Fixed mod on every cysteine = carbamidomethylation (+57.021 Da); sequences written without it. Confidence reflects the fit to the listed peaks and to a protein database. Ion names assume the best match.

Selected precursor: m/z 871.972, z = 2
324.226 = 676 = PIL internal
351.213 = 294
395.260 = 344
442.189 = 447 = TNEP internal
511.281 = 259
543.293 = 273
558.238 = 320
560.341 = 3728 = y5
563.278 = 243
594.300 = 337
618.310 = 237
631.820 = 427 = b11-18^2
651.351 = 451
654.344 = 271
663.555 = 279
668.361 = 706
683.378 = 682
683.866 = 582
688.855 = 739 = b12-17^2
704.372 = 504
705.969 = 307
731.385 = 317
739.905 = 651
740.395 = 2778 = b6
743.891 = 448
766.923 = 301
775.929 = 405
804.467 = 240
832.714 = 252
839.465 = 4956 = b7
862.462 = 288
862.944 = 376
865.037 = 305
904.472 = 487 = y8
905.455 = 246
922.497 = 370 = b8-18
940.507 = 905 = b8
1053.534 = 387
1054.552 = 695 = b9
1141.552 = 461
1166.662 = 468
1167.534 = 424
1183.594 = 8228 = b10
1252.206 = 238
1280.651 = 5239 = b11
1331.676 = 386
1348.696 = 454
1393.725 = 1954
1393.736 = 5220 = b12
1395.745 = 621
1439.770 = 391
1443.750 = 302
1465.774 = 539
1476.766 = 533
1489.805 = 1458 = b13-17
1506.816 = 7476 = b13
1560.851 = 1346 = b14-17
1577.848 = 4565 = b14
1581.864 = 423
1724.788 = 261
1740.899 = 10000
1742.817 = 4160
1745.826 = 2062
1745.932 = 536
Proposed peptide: HTSSLK[+86.0368]VTNEPILAF
P(correct): 0.90
Modifications: hydroxyisobutyrylation on K6 | Elemental formula: C79H127N19O25 | Theoretical neutral mass: 1741.9251 Da | Share of listed intensity explained: 59% | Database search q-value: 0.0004 | Protein: Delta-1-pyrroline-5-carboxylate dehydrogenase, mitochondrial (Aldh4a1, Q8CHT0) | Protein positions: 25-39 | Taxon: Mus musculus | Order taken from the database: H1-K6

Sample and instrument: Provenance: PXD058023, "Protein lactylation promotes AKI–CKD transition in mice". The sample was obtained from Mus musculus. Conditions of this sample: material: kidney. The digesting enzyme was trypsin. Instrument for these spectra: timsTOF Pro. Fragment peaks have been charge-reduced to 1+ wherever their charge could be determined.